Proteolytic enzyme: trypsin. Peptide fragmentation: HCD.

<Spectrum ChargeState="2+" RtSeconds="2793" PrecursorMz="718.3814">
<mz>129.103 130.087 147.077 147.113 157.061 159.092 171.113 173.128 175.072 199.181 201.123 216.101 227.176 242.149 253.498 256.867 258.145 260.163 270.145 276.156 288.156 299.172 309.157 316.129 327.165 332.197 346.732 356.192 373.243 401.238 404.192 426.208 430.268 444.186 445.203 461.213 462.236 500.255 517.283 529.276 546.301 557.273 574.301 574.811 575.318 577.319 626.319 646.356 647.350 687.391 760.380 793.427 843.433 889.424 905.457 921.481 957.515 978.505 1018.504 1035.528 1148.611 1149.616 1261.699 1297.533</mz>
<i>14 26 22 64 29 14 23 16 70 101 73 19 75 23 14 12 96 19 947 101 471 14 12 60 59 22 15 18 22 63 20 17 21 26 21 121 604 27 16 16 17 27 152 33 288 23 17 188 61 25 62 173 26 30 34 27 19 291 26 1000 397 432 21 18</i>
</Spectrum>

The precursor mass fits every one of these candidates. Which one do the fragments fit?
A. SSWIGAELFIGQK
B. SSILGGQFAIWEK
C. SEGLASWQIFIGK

Candidate B: SSILGGQFAIWEK.

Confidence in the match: 0.99
Labelled peaks:
  147.113 y1
  276.156 y2
  462.236 y3
  575.318 y4
  646.356 y5
  793.427 y6
  921.481 y7
  978.505 y8
  1035.528 y9
  1148.611 y10
  574.811 y10++
  1261.699 y11
  175.072 b2
  288.156 b3
  401.238 b4
  129.103 y1-H2O
  130.087 y1-NH3
  258.145 y2-H2O
  1018.504 y9-NH3
  157.061 b2-H2O
  270.145 b3-H2O
  626.319 b7-NH3
  843.433 b9-H2O
  957.515 b10-NH3
  147.077 a2
  260.163 a3
  373.243 a4
  171.113 internal LG
  173.128 internal SI-CO
  199.181 internal IL-CO
  201.123 internal SI
  227.176 internal IL
  316.129 internal WE
  332.197 internal FAI
  356.192 internal LGGQ
  404.192 internal GQFA
  500.255 internal AIWE
  159.092 W immonium
  1149.616 y10 isotope